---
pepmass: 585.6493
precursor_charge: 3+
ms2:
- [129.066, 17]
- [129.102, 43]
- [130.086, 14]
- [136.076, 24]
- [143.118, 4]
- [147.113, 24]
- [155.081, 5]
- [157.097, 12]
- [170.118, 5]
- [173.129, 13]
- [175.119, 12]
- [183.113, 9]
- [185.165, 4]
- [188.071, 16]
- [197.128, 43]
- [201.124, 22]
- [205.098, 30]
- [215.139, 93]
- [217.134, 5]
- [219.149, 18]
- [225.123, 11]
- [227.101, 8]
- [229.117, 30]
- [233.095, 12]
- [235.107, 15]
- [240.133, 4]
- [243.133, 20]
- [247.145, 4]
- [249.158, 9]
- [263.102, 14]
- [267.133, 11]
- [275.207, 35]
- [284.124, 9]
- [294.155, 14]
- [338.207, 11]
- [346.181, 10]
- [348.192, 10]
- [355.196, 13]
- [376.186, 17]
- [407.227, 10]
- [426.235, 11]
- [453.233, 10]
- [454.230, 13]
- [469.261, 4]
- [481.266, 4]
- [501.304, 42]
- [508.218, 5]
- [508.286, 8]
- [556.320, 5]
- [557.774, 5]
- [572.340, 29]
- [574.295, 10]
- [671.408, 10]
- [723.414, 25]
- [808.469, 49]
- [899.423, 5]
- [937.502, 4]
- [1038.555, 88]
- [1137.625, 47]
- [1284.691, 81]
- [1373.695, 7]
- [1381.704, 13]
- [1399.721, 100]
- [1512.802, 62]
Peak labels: 147.113 = y1, 275.207 = y2, 501.304 = y4, 572.340 = y5, 671.408 = y6, 808.469 = y7, 937.502 = y8, 469.261 = y8^2, 1038.555 = y9, 1137.625 = y10, 1284.691 = y11, 1399.721 = y12, 1512.802 = y13, 243.133 = b2, 129.102 = y1-18, 130.086 = y1-17, 1381.704 = y12-18, 225.123 = b2-18, 338.207 = b3-18, 453.233 = b4-18, 215.139 = a2, 173.129 = internal-VT-28, 183.113 = internal-VT-18, 201.124 = internal-VT, 219.149 = internal-FV-28, 227.101 = internal-PE, 229.117 = internal-LD, 235.107 = internal-DF-28, 247.145 = internal-FV, 263.102 = internal-DF, 348.192 = internal-FVT, 355.196 = internal-PEK, 376.186 = internal-LDF, 426.235 = internal-APEK
Candidate peptides:
1) EILDFVTEHVAPEKK: 99%
Mods: none; Share of listed intensity explained: 74%; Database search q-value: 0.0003; Protein match: Luciferin 4-monooxygenase (NEMVEDRAFT_v1g114506, A7SDT0); Order not shown by the fragments: E1-I2, P12-E13

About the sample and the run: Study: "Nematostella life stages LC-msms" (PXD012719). Sample source (organism): Nematostella vectensis. Proteolytic enzyme: trypsin. Data were collected on Q Exactive. The software merged each recognised isotope cluster into one peak at charge 1.